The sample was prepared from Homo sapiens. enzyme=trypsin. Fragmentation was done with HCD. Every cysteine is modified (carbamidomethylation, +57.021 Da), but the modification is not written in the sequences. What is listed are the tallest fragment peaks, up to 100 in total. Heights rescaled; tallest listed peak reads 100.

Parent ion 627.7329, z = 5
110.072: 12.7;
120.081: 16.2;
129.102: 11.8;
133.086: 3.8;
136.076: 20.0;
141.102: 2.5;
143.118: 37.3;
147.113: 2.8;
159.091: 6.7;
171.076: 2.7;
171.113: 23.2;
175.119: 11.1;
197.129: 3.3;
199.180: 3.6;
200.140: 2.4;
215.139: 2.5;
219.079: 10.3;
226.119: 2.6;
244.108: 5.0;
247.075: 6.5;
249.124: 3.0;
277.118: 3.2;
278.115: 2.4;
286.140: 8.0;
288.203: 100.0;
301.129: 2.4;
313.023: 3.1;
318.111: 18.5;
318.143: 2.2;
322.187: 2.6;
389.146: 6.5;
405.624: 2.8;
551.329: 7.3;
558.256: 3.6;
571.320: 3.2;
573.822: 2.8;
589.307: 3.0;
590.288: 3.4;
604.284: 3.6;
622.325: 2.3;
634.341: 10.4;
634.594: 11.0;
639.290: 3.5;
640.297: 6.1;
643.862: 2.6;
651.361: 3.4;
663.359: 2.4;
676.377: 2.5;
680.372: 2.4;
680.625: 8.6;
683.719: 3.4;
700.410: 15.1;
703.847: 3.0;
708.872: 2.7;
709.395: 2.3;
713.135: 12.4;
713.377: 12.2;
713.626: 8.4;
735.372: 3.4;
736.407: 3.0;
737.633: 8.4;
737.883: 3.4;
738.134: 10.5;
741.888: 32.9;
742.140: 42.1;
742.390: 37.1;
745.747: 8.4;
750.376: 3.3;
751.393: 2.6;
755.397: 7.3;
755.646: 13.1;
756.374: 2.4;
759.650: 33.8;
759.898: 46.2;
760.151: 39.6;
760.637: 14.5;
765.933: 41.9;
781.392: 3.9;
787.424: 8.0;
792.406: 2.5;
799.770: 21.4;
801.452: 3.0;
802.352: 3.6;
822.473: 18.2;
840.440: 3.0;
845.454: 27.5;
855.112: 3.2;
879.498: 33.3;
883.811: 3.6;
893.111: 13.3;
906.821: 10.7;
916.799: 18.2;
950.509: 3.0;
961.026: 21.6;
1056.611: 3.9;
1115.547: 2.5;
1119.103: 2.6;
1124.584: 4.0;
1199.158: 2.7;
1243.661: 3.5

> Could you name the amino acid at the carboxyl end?
Arginine, R.

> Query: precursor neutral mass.
The m/z less the proton mass (1.00728), all multiplied by 5, is 3133.628 Da.

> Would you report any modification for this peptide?
No modification to report.

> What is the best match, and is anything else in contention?
VADMALHYANKYNIMLVRLNSKWDLR (99%)

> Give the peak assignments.
175.119  y1 +R
288.203  y2 +L
589.307  y4 +WD
643.862  y10 2+
700.410  y11 2+ +L
765.933  y12 2+ +M
822.473  y13 2+ +I
879.498  y14 2+ +N
961.026  y15 2+ +Y
683.719  y16 3+ +K
1199.158  y19 2+ +YAN
799.770  y19 3+
845.454  y20 3+ +H
906.821  y22 3+ +AL
950.509  y23 3+ +M
171.113  b2 +VA
286.140  b3 +D
143.118  a2
219.079  internal DM-CO
247.075  internal DM
278.115  internal YN
301.129  internal HY
318.111  internal ADM
322.187  internal ALH
389.146  internal ADMA
110.072  imm H
136.076  imm Y
159.091  imm W

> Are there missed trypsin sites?
3 found, after K11, R18 and K22.

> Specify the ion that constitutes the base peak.
The annotation at m/z 288.203 is y2, which stands for the last 2 residues (LR), charge 1+.